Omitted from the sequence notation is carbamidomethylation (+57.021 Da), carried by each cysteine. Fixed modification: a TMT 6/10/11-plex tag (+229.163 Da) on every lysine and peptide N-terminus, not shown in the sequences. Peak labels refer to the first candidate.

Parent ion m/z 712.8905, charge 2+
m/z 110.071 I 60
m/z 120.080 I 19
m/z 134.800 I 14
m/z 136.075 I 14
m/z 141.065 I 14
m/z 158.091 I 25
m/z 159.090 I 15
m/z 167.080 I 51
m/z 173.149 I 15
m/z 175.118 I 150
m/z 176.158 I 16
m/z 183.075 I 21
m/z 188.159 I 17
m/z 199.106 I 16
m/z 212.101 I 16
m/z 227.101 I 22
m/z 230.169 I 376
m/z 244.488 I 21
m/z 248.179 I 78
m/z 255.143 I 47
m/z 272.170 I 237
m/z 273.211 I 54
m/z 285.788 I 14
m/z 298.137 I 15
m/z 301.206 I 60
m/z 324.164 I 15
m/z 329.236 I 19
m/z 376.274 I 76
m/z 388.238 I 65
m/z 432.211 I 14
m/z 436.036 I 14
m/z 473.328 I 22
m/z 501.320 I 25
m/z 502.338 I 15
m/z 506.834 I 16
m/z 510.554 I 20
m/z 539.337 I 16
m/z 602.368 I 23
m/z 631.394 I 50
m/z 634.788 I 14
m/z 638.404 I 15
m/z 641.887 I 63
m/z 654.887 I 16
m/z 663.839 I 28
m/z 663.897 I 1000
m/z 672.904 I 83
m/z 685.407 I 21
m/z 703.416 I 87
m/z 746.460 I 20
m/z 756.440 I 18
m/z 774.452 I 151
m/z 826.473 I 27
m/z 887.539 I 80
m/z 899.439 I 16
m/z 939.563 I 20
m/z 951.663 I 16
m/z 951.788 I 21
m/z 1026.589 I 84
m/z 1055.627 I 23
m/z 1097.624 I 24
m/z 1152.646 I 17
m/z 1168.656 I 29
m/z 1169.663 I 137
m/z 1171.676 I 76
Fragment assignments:
663.897 precursor-H3PO4 2+
230.169 tag ion
272.170 y2
774.452 b6
175.118 y1
703.416 b5
1026.589 y10-H3PO4
887.539 b7
388.238 b2
301.206 b1
273.211 a1
255.143 y2-NH3
826.473 y8-H3PO4
158.091 y1-NH3
501.320 b3
602.368 b4
1055.627 b9-H3PO4
473.328 a3
685.407 b5-H2O
746.460 a6
939.563 y9-H3PO4
756.440 b6-H2O
Call: ASLTTALVS[+79.9663]PR, 99%
Chemical formula: C56[13C]4H107N15[15N]O21P; Theoretical neutral mass: 1423.7639 Da; Precursor mass error: +1.8 ppm; Matched intensity: 68%; Backbone bonds with an ion: 9 of 10; From protein: Uncharacterized protein (CHLRE_03g149550v5, A0A2K3DVM8); Protein positions: 225-235; Organism: Chlamydomonas reinhardtii; Residues whose order the peaks leave open: V8-S9

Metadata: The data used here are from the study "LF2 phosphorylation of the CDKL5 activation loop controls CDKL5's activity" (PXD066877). The origin of the sample is Chlamydomonas reinhardtii. Sample details: method: TMT 6-plex, Q Exactive Plus. The digest was prepared with trypsin. Fragmentation type: HCD.